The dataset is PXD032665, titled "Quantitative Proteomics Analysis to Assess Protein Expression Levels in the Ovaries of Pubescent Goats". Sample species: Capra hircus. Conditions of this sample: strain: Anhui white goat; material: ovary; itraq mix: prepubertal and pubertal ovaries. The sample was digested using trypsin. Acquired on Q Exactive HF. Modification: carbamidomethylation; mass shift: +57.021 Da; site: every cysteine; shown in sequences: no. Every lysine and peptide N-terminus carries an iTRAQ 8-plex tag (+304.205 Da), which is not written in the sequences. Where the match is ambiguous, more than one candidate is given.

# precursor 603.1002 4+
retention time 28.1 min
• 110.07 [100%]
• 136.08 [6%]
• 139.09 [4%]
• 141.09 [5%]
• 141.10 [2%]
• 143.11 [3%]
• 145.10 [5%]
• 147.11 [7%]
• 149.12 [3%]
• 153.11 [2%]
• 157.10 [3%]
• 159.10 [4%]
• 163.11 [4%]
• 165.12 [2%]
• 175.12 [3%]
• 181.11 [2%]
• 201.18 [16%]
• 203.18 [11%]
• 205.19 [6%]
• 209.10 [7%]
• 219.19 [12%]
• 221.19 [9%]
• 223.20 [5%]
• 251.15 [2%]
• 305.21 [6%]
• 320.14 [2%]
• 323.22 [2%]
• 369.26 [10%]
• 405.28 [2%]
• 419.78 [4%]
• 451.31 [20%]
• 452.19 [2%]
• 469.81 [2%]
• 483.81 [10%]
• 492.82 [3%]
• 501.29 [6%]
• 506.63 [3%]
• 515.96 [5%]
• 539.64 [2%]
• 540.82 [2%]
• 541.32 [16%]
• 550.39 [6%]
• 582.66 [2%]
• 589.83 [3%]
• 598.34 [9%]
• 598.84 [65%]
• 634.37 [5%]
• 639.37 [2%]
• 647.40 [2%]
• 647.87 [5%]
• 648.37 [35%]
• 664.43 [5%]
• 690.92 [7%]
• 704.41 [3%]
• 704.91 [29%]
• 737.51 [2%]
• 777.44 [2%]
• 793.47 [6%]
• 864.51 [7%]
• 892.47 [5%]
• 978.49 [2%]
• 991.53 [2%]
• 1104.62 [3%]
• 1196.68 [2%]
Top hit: KTQN(+0.98)DVLHAENVK (high)
Theoretical neutral mass: 2408.3792 Da | Explained intensity: 66% | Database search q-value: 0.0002 | Source protein: Radixin (RDX, A0A452FA94)
Fragment ions: 110.07 = immonium H | 181.11 = HA-CO internal | 209.10 = HA internal | 251.15 = LH internal | 369.26 = b1++ | 419.78 = b2++ | 451.31 = y1+ | 452.19 = HAEN internal | 483.81 = b3++ | 501.29 = y6++ | 515.96 = b8+++ | 539.64 = b9+++ | 541.32 = b4++ | 550.39 = y2+ | 582.66 = b10+++ | 589.83 = b5-H2O++ | 598.84 = b5++ | 639.37 = b6-H2O++ | 647.40 = y3-NH3+ | 648.37 = b6++ | 664.43 = y3+ | 704.91 = b7++ | 737.51 = b1+ | 793.47 = y4+ | 864.51 = y5+ | 1196.68 = b5+